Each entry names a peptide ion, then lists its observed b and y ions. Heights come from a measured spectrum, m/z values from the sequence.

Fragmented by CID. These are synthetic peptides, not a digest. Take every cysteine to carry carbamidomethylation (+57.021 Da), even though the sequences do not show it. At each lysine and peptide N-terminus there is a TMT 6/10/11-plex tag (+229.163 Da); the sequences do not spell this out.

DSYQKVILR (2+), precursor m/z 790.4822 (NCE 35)
288.203 1 y2
345.197 8 b1
401.287 4 y3
432.229 3 b2
493.340 1 y6++
500.355 3 y4
540.808 7 b5++
590.342 10 b6++
595.292 2 b3
618.387 100 y8++
646.884 18 b7++
703.426 23 b8++
723.351 8 b4
857.613 3 y5
985.672 2 y6
1080.609 6 b5
1148.735 3 y7
1179.677 6 b6
1235.767 16 y8
1292.761 5 b7
1405.846 17 b8

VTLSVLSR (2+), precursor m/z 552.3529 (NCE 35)
175.119 24 y1
262.151 5 y2
281.171 2 y5++
329.239 43 b1
375.235 88 y3
388.237 1 y7++
430.286 20 b2
474.303 7 y4
561.336 23 y5
630.402 35 b4
674.420 17 y6
729.471 73 b5
775.467 100 y7
842.555 54 b6
929.587 40 b7

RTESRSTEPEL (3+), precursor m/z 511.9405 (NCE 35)
193.639 2 b1++
244.163 4 b2++
308.684 8 b3++
352.200 2 b4++
358.197 21 y3
386.271 2 b1
416.214 2 y7++
430.251 8 b5++
487.240 8 y4
524.251 6 y9++
574.775 8 y10++
588.288 56 y5
616.362 6 b3
637.339 10 b9++
675.320 4 y6
701.860 100 b10++
703.394 19 b4
918.453 4 y8

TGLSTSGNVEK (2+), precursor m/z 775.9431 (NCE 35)
331.218 27 b1
376.276 95 y1
388.239 41 b2
501.323 72 b3
505.318 59 y2
588.355 50 b4
604.387 2 y3
689.403 38 b5
776.435 2 b6
833.457 15 b7
862.483 66 y6
947.500 42 b8
963.531 55 y7
1046.568 40 b9
1050.563 100 y8
1163.647 17 y9
1175.611 84 b10
1220.668 53 y10

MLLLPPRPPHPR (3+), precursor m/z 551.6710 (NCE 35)
175.119 5 y1
205.119 1 y3++
253.645 3 y4++
272.172 9 y2
302.172 3 y5++
361.211 11 b1
380.222 2 y6++
409.231 3 y3
428.749 6 y7++
474.295 25 b2
477.275 15 y8++
506.283 9 y4
525.838 54 b7++
533.817 33 y9++
574.365 38 b8++
587.379 56 b3
590.359 13 y10++
603.336 89 y5
622.891 4 b9++
646.901 32 y11++
691.421 100 b10++
700.463 80 b4
739.947 19 b11++
759.437 2 y6
797.516 6 b5
856.490 3 y7
894.568 4 b6
953.543 4 y8
1050.670 2 b7